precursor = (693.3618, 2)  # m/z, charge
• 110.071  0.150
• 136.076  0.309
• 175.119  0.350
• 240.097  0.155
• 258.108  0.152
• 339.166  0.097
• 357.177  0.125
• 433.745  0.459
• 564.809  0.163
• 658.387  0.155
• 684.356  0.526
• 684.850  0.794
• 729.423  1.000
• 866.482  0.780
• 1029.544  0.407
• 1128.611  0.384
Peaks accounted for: y1 +R 175.12, y5 658.39, y6 +A 729.42, y7 +H 866.48, y7++ 433.75, y8 +Y 1029.54, y9 +V 1128.61, y9++ 564.81, b2 +QE 258.11, b3 +V 357.18, b2-H2O 240.10, b3-H2O 339.17, precursor-H2O++ 684.36, precursor-NH3++ 684.85, imm(H) 110.07, imm(Y) 136.08
Candidate: QEVYHAELLQR
Reliability: confident
Chemical formula: C61H96N18O19
Theoretical neutral mass: 1384.7099 Da
Matched intensity: 100%
Cleavages seen: 6 of 10
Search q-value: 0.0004

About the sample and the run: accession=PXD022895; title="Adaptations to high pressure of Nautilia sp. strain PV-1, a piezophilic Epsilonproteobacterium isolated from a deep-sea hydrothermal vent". The sample material stems from Nautilia sp. PV-1. Recorded for this sample: strain: PV-1; material: cells; genome: NZ_CP026530. The peptides result from digestion with trypsin. The data come from Q Exactive HF.